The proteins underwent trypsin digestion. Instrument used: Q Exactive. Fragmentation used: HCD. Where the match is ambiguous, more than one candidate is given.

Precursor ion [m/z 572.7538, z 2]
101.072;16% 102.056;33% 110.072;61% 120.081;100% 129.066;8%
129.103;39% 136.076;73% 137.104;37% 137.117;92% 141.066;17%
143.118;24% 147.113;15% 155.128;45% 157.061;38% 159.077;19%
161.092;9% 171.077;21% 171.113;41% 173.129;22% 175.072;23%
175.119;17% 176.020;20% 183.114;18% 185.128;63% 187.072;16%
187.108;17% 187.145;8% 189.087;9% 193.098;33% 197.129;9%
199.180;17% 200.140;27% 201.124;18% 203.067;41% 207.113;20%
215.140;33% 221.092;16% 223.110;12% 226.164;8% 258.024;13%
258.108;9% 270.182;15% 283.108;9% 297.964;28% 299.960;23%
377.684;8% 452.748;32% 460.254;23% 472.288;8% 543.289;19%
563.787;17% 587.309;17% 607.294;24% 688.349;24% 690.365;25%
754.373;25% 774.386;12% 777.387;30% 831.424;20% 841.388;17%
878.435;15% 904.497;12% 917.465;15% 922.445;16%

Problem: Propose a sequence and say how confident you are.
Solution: SDTSFM(+15.99)FQR(+10.01)
Conf.: secure
Not ruled out: -

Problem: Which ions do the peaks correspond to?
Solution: imm(Q) at 101.072, imm(F) at 120.081, a2 at 175.072, y1 at 185.128, b2 at 203.067, y5++ at 377.684, y3 at 460.254, y4-CH4SO at 543.289, y4 at 607.294, y5-CH4SO at 690.365, y5 at 754.373, y6 at 841.388

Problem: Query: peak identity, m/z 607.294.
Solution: For m/z 607.294, the assignment is y4: the last 4 residues (MFQR), charge 1+.

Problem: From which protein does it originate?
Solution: Annexin A4 (ANXA4, P09525, Homo sapiens), residues 142 to 150.

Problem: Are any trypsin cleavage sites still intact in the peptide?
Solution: It has none.

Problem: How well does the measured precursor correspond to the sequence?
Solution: By calculation the m/z is 572.7520, which means an error of +3.2 ppm.